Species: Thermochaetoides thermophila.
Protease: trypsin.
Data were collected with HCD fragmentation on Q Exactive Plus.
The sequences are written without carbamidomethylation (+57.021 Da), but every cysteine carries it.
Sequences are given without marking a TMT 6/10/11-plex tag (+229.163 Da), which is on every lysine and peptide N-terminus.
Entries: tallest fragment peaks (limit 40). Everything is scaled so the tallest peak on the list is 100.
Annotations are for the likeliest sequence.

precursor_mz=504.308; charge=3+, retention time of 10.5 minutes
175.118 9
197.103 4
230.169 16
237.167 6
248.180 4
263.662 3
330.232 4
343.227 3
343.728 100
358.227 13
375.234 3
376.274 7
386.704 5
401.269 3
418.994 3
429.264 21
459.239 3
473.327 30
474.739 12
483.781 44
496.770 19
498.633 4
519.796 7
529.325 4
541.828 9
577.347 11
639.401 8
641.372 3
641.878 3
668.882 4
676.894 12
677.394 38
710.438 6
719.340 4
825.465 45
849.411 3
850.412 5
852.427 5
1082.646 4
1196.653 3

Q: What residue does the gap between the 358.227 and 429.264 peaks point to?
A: That is a gap of 71.037, so it matches alanine (A) (residue mass 71.037).

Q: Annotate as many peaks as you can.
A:
m/z 376.27: y1 +K
m/z 473.33: y2 +P
m/z 237.17: y2^2
m/z 343.73: y4^2 +GR
m/z 1082.65: y8
m/z 541.83: y8^2
m/z 577.35: y9^2 +A
m/z 358.23: b1 +Q
m/z 429.26: b2 +A
m/z 639.40: b4 +PL
m/z 710.44: b5 +A
m/z 825.47: b6 +D
m/z 519.80: b8^2 +GR
m/z 330.23: a1
m/z 401.27: a2
m/z 498.63: precursor-17^3
m/z 230.17: whole tag

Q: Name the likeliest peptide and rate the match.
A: QAPLADGRPK
Match probability: 0.99

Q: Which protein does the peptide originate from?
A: Mitochondrial carrier protein rim2-like protein (CTHT_0011570, G0S0X4, Chaetomium thermophilum), residues 320 to 329.

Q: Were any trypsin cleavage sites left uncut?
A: No missed cleavages.

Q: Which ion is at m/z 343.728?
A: m/z 343.728 represents y4^2, namely the last 4 residues (GRPK), charge 2+.